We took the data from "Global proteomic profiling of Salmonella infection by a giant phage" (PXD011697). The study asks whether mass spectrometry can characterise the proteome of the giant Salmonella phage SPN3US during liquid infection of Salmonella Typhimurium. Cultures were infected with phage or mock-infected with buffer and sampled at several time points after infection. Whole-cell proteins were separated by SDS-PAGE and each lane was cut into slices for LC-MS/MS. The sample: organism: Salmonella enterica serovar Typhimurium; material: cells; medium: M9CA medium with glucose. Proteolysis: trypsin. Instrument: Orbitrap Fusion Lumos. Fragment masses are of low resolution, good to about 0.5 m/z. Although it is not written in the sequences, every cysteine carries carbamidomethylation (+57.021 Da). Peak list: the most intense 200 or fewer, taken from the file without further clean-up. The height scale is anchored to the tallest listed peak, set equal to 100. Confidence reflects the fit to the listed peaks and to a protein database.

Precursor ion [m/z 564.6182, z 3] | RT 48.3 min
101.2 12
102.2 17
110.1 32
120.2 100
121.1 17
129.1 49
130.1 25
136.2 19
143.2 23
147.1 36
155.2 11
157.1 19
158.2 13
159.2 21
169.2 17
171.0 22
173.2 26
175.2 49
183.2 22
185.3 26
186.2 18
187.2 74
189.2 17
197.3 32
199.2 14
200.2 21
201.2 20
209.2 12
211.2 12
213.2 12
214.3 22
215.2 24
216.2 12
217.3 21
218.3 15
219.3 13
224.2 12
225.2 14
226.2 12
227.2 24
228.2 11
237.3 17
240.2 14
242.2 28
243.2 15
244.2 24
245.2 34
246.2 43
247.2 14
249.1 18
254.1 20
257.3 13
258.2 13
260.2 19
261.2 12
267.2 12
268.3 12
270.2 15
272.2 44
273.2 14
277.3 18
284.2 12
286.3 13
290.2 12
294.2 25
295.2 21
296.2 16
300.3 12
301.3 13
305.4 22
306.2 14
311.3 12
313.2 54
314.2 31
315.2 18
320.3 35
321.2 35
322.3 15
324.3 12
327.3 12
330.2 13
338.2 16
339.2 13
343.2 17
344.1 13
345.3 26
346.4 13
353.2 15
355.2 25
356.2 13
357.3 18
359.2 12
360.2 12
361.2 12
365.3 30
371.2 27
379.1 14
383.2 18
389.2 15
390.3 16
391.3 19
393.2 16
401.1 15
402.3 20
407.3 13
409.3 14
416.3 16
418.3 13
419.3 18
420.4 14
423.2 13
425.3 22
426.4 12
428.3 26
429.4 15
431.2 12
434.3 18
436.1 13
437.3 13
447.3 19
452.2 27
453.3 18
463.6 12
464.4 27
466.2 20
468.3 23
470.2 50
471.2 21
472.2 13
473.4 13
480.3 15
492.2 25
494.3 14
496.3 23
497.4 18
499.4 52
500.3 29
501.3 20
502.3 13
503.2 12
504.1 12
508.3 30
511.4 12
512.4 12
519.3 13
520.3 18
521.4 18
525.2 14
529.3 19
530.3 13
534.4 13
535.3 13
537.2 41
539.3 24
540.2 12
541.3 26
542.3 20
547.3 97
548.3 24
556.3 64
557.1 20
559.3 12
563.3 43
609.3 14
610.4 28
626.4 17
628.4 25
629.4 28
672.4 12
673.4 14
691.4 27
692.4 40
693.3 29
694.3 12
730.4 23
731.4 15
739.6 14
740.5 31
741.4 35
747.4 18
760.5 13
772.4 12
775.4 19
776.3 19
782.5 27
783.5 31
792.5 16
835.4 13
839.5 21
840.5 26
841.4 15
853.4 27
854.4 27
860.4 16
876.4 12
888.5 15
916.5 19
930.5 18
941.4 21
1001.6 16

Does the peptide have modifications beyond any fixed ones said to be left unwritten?
Yes, namely oxidation on M12.

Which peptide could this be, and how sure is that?
KAIPEQDAFEAM(ox)VAR
Confidence: 99%

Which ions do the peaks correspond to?
mz,ion
175.2,y1
246.2,y2
345.3,y3
692.4,y6
839.5,y7
200.2,b2
313.2,b3
539.3,b5
853.4,b8
782.5,b7 or y14(2+)
120.2,imm F